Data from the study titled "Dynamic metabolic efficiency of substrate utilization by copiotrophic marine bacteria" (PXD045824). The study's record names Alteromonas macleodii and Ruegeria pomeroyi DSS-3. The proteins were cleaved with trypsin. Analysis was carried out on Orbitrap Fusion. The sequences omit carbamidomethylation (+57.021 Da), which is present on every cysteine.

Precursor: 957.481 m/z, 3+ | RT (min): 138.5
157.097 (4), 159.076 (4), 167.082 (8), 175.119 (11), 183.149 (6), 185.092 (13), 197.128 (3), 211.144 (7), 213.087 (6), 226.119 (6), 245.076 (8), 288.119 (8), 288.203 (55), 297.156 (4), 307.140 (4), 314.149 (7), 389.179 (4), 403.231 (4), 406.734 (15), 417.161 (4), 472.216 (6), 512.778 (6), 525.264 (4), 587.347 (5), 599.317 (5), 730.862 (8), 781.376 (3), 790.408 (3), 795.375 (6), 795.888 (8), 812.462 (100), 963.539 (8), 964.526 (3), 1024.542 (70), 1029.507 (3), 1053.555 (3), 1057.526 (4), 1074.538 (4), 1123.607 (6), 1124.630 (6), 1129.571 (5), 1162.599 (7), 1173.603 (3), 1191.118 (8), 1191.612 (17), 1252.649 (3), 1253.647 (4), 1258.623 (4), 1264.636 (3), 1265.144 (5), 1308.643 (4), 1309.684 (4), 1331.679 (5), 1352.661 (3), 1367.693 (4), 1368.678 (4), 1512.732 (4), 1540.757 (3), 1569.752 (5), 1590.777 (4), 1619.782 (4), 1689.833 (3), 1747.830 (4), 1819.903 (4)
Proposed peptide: SAPSFGPIGPWLVTADEVPDPQALDLR + a sodium ion in place of a proton (+21.982 Da) (site open) 90%
Taxon: Ruegeria pomeroyi
Neutral mass: 2869.421 Da
Fragment annotation:
internal-PS-CO 157.10
b2 159.08
internal-PS-H2O 167.08
y1 175.12
internal-PI-CO 183.15
internal-PS 185.09
internal-VP 197.13
internal-PI 211.14
internal-PD 213.09
internal-PQ 226.12
y2 288.20
internal-PQA 297.16
internal-PSFG 389.18
y3 403.23
y7²⁺ 406.73
b5-H2O 472.22
y9²⁺ 512.78
internal-PQALD 525.26
y5 587.35
internal-PSFGPI 599.32
y13²⁺ 730.86
y14²⁺ 781.38
y7 812.46
y9 1024.54
y19²⁺ 1057.53
y10 1123.61
y21²⁺ 1162.60
y22²⁺ 1191.12
y22²⁺ 13C 1191.61
y11 1252.65
y11 13C 1253.65
y23²⁺ 1264.64
y23²⁺ 13C 1265.14
b13 1309.68
b17 1747.83